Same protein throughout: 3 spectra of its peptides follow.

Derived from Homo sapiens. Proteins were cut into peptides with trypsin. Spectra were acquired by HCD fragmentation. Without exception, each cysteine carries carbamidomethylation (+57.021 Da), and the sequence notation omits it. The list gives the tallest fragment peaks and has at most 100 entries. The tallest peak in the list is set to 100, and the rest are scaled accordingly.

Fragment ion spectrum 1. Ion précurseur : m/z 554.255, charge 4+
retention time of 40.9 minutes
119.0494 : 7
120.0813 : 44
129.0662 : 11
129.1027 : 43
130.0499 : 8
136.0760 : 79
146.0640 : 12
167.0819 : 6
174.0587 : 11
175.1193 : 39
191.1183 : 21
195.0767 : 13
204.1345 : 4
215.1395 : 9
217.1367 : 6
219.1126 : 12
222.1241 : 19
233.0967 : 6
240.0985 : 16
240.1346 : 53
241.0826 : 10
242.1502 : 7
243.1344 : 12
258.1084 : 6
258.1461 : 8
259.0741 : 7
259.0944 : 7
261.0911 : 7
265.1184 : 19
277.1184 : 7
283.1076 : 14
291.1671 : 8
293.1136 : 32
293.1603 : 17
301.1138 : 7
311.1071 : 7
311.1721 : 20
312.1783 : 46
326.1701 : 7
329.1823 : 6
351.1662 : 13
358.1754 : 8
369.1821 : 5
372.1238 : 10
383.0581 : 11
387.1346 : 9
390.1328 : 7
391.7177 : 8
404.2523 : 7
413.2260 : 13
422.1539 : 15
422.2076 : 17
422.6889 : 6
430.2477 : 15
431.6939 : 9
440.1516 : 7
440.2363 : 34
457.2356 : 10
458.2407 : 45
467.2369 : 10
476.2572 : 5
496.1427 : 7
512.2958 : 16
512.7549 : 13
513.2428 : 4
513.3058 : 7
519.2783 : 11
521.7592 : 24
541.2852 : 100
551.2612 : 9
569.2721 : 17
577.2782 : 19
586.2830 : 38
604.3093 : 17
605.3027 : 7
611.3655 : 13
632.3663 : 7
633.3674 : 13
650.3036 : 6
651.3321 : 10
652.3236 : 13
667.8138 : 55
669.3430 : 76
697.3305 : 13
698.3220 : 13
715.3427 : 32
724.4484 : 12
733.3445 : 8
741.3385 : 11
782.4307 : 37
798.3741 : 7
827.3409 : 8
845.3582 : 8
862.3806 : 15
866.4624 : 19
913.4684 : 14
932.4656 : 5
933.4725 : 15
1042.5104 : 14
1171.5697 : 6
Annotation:
- imm F, 120.08
- imm Y, 136.08
- y1, 175.12
- int(AF-CO), 191.12
- int(AF), 219.11
- int(EM-CO), 233.10
- int(EQ-H2O), 240.10
- b2-H2O, 240.13
- int(EE-H2O), 241.08
- int(LQ), 242.15
- int(EQ), 258.11
- b2, 258.15
- int(EE), 259.09
- int(EM), 261.09
- int(YE-CO), 265.12
- int(FE), 277.12
- int(YE), 293.11
- int(M[Oxidation]Y), 311.11
- b3-H2O, 311.17
- y2, 312.18
- y5-H2O 2+, 326.17
- b3, 329.18
- b6-H2O 2+, 358.18
- int(EEM-H2O), 372.12
- int(EEM), 390.13
- y6 2+, 391.72
- int(YEE), 422.15
- b7-H2O 2+, 431.69
- int(M[Oxidation]YE), 440.15
- y3, 440.24
- y7 2+, 457.24
- b4-H2O, 458.24
- b4, 476.26
- y8-H2O 2+, 512.75
- y8-NH3 2+, 513.24
- y8 2+, 521.76
- y4, 541.29
- y9-H2O 2+, 577.28
- y9 2+, 586.28
- y5-H2O, 651.33
- y5-NH3, 652.32
- y10 2+, 667.81
- y5, 669.34
- b6-H2O, 715.34
- b6, 733.34
- y11 2+, 741.34
- y6, 782.43
- b7-H2O, 862.38
- y7, 913.47
- y8, 1042.51
Likeliest peptide: EKAFEQM[Oxidation]YEEMLQTQHR, near certain, 99%

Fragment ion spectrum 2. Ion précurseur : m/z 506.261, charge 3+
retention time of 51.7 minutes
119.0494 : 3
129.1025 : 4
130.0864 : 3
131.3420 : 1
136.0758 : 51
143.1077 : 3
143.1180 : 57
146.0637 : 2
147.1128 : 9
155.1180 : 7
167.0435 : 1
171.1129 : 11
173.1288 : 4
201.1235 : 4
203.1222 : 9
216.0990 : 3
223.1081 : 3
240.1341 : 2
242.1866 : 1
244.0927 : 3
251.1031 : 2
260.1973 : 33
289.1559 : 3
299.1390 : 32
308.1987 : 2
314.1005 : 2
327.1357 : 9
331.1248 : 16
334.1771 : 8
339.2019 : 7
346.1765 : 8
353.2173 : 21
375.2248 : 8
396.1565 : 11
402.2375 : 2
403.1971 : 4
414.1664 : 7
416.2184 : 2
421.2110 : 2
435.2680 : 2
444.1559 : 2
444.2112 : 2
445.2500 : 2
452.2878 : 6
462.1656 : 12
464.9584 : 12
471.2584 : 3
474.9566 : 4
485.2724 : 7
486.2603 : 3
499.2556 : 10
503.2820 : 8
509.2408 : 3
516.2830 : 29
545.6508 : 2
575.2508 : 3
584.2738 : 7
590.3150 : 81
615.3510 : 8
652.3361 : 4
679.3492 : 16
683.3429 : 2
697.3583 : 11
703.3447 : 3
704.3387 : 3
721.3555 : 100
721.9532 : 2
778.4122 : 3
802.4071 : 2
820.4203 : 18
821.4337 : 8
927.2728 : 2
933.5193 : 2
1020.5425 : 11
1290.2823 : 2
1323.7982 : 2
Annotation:
- y1-H2O, 129.10
- y1-NH3, 130.09
- imm Y, 136.08
- a2, 143.12
- y1, 147.11
- b2, 171.11
- int(SL-CO), 173.13
- int(SL), 201.12
- int(SQ), 216.10
- int(YS-CO), 223.11
- y2-H2O, 242.19
- int(QD), 244.09
- int(YS), 251.10
- y2, 260.20
- int(YY-CO), 299.14
- int(YY), 327.14
- int(SQD), 331.12
- b3, 334.18
- y3, 375.22
- int(YYS-H2O), 396.16
- int(YYS), 414.17
- int(SQDI), 444.21
- int(MSQD), 462.17
- y4-H2O, 485.27
- y4-NH3, 486.26
- y4, 503.28
- b5, 584.27
- y5, 590.32
- b6-H2O, 679.35
- b6, 697.36
- y6-H2O, 703.34
- y6, 721.36
- b7-H2O, 778.41
- y7-H2O, 802.41
- y7, 820.42
- y9, 1020.54
Likeliest peptide: GLYYSLVMSQDIK, near certain, 99%

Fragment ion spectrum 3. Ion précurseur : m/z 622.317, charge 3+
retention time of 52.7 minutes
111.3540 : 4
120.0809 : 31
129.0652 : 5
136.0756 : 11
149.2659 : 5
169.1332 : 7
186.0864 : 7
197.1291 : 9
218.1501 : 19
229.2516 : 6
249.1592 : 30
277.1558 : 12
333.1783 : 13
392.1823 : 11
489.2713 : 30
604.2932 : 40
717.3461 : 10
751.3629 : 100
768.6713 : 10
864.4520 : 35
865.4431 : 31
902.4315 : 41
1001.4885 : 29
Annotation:
- imm F, 120.08
- imm Y, 136.08
- int(PV-CO), 169.13
- int(GQ), 186.09
- int(PV), 197.13
- y2, 218.15
- a2, 249.16
- b2, 277.16
- y3, 333.18
- b3, 392.18
- y5, 489.27
- y6, 604.29
- b6, 717.35
- y7, 751.36
- y8, 864.45
- b8, 902.43
- b9, 1001.49
Likeliest peptide: LYDPVQ[Deamidated]GQVLFDGVDAK, very likely, 85%; else LYDPVQGQ[Deamidated]VLFDGVDAK, long shot, 15%
The peaks do not settle the modification site.

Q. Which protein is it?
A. ATP-binding cassette sub-family B member 5 (ABCB5, Q2M3G0).

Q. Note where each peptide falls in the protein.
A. GLYYSLVMSQDIK (614-626), EKAFEQMYEEMLQTQHR (893-909), LYDPVQGQVLFDGVDAK (1066-1082).

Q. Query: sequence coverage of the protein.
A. 4% of the sequence (47 out of 1257 residues).